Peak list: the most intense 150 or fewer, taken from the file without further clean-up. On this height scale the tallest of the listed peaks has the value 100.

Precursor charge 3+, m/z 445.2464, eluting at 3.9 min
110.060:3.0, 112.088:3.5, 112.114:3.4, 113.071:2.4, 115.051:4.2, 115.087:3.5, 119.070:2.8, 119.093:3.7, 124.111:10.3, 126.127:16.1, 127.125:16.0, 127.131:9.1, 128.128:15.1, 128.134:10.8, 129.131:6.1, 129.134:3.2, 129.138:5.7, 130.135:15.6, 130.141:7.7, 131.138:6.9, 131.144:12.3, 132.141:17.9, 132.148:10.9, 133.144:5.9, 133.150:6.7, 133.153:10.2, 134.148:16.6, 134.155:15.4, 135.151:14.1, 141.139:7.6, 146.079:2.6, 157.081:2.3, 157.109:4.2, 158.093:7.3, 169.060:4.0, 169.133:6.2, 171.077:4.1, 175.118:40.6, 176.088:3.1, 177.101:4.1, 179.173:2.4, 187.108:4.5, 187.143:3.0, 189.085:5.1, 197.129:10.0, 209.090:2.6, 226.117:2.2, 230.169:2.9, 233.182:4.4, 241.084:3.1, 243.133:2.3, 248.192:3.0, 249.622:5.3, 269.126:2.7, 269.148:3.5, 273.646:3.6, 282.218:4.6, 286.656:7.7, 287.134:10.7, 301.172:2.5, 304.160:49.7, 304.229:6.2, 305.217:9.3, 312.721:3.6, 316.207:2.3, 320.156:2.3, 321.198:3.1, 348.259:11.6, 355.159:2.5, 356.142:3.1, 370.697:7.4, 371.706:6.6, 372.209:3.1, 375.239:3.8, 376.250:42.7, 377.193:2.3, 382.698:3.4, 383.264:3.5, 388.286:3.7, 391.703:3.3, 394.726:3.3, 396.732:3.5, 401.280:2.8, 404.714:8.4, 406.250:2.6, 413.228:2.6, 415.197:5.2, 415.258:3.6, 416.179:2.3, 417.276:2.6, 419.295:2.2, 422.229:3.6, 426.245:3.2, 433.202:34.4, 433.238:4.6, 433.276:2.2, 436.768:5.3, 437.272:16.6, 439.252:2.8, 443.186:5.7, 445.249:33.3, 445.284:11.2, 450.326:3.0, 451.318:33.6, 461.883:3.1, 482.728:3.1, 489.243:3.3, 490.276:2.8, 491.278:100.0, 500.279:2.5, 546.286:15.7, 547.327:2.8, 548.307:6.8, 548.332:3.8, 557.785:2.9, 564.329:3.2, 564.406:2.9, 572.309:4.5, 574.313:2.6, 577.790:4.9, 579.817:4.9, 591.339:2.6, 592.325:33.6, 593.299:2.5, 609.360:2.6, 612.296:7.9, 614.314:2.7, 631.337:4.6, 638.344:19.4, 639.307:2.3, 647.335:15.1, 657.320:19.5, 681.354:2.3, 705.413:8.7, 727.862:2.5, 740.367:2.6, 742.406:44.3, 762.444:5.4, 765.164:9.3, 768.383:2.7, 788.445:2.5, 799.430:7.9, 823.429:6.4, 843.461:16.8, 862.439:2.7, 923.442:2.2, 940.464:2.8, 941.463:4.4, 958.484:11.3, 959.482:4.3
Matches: {"[+304.2071]-ADTLT[-18.0106]LEER": 0.85, "anything else": 0.15}
Molecular formula: C51[13C]7H97N13[15N]2O20; Share of listed intensity explained: 63%; Cleavages seen: 8 of 8; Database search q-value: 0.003; Taxon: Homo sapiens; Neutral mass: 1332.717 Da; Order not fixed by the main ion series: none
Peak assignments:
112.088 immonium R-NH3
126.127 reporter
127.125 reporter
127.131 reporter
128.128 reporter
128.134 reporter
129.131 reporter
129.134 reporter
129.138 reporter
130.135 reporter
130.141 reporter
131.138 reporter
131.144 reporter
132.141 reporter
132.148 reporter
133.144 reporter
133.150 reporter
133.153 reporter
134.148 reporter
134.155 reporter
135.151 reporter
157.109 y1-H2O
158.093 y1-NH3
169.133 LT[-18.0106]-CO internal
175.118 y1
197.129 LT[-18.0106] internal
243.133 LE internal
273.646 y4++
287.134 y2-NH3
304.160 y2
348.259 a1
371.706 y6++
372.209 y6++ M+1
376.250 b1
413.228 y7-H2O++
415.197 y3-H2O
416.179 y3-NH3
422.229 y7++
433.202 y3
439.252 LT[-18.0106]LE internal
445.249 parent+++
491.278 b2
546.286 y4
564.329 a3
574.313 b3-H2O
592.325 b3
612.296 y5-NH3
705.413 b4
742.406 y6
788.445 b5
843.461 y7
940.464 y8-H2O
941.463 y8-NH3
958.484 y8
959.482 y8 M+1

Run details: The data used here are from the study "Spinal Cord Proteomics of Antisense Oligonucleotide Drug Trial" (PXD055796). Sample source (organism): Homo sapiens. Conditions of this sample: run type: fraction series; material: spinal cord tissue; extract: high-pH reversed-phase peptide fraction; fraction: 43. enzyme=trypsin. MS/MS on Orbitrap Astral, fragmentation by HCD.